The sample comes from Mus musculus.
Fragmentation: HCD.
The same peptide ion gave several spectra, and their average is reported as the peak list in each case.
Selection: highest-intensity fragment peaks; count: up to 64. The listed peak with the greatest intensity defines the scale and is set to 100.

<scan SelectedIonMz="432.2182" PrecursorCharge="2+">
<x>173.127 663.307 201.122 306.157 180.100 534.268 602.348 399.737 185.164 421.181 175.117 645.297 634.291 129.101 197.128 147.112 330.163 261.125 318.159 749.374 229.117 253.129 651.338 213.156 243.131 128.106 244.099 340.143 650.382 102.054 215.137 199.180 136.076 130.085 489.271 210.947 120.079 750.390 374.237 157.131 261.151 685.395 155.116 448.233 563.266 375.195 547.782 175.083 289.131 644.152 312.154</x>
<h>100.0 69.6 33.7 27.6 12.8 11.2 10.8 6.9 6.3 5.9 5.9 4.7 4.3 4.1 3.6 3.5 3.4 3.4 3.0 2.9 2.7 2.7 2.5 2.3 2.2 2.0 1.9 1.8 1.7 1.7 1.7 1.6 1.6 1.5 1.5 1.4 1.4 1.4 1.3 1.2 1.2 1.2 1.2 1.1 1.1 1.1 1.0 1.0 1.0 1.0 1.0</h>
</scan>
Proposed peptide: LSELDMR, 65% / SIELDMR, 35%
Fragment matches (first sequence): 173.127 [a2+], 663.307 [y5+], 201.122 [b2+], 306.157 [y2+], 534.268 [y4+], 421.181 [y3+], 175.117 [y1+], 645.297 [y5-H2O+], 330.163 [b3+], 229.117 [int(LD)], 243.131 [int(EL)], 102.054 [Imm-E], 215.137 [int(EL-CO)], 289.131 [y2-NH3+], 312.154 [b3-H2O+]